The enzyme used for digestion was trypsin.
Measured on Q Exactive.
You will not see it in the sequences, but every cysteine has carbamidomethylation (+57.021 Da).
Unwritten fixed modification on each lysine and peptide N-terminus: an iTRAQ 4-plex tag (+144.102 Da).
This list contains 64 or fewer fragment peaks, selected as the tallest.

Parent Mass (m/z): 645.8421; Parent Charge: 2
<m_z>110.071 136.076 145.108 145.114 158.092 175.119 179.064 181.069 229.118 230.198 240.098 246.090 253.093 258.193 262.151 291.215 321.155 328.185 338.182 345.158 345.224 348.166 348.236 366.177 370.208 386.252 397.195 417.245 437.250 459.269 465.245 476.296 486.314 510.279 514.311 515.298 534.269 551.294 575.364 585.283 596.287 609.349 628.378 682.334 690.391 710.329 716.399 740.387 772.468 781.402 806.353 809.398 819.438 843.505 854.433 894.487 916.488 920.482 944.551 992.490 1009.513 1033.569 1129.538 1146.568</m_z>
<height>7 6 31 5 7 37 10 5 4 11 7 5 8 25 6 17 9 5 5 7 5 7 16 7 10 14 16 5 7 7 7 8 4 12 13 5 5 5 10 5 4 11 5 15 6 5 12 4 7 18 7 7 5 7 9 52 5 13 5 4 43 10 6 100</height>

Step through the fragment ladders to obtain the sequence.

Precursor: m/z 645.8421; charge: 2+; neutral mass: 1289.670 Da.

The y-ion series, read from the C-terminus, with a start of 19.018 (water plus a proton):
y1 175.119: +156.101 = R
y2 338.182: +163.063 = Y
y3 437.250: +99.068 = V
y4 551.294: +114.044 = N
y5 682.334: +131.040 = M
y6 781.402: +99.068 = V
y7 894.487: +113.085 = L/I
y8 1009.513: +115.026 = D
How far from the last y ion to MH+? 281.16 = H with the terminal +144.10

b ions: N-terminus first, starting mass one proton (1.007):
b2 397.195: +396.188 = maybe D + H, after taking off the terminal +144.10; order not shown
b3 510.279: +113.084 = L/I
b4 609.349: +99.070 = V
b5 740.387: +131.038 = M
b6 854.433: +114.046 = N
Gap from the last b ion to MH+ - H2O: 418.23 = residues left unassigned

Assigned peptide HDLVMNVYR, theoretical mass 1289.667 Da. The steps do not tell L from I, so the letters chosen there are not shown by the ladders.

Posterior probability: 99%
Fragment assignments: y7 = 894.49, y8 = 1009.51, y1 = 175.12, intact tag = 145.11, y6 = 781.40, b2 = 397.20, y5 = 682.33, b3 = 510.28, b4 = 609.35, b6 = 854.43, y2-NH3 = 321.16, y1-NH3 = 158.09, y3 = 437.25, int(VMN) = 345.16, immonium H = 110.07, immonium Y = 136.08, int(DLV) = 328.19, y2 = 338.18, y4 = 551.29, y4-NH3 = 534.27, b5 = 740.39, y8-NH3 = 992.49